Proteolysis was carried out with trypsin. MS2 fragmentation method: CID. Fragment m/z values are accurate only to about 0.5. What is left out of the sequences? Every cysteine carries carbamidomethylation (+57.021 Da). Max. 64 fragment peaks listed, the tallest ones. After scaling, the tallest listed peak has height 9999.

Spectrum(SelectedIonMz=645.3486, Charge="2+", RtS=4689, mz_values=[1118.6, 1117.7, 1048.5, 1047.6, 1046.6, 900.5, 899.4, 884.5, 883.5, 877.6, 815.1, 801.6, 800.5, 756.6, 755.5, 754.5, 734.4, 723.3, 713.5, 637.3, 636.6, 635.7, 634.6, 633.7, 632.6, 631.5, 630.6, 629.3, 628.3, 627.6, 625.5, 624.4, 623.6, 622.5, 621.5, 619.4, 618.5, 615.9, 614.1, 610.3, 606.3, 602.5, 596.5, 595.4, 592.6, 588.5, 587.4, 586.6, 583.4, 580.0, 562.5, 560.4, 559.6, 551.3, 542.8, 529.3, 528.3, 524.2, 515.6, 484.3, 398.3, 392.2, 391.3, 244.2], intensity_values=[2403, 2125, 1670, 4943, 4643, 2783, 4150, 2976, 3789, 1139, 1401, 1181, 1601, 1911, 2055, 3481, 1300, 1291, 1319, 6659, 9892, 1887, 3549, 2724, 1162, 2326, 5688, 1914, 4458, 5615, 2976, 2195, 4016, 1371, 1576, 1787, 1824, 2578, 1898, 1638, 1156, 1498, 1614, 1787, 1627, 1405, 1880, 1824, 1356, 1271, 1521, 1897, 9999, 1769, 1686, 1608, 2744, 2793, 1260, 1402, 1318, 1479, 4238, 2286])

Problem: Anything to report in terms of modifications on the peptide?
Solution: Negative.

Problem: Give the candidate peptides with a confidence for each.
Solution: TAAYELLHFPK
How sure: confident

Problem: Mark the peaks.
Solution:
391.3  y3+
528.3  y4+
754.5  y6+
883.5  y7+
1046.6  y8+
1117.7  y9+
559.6  y9++
899.4  b8+
244.2  y2+ or b3+
636.6  p-H2O++
637.3  p-NH3++
392.2  y3+ 13C
755.5  y6+ 13C
900.5  b8+ 13C

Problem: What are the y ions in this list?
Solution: y3, y4, y6, y7, y8 and y9.

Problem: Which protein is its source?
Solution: Type 2 lactosamine alpha-2,3-sialyltransferase (ST3GAL6, Q9Y274), residues 236 to 246.

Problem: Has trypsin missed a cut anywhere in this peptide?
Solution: None present.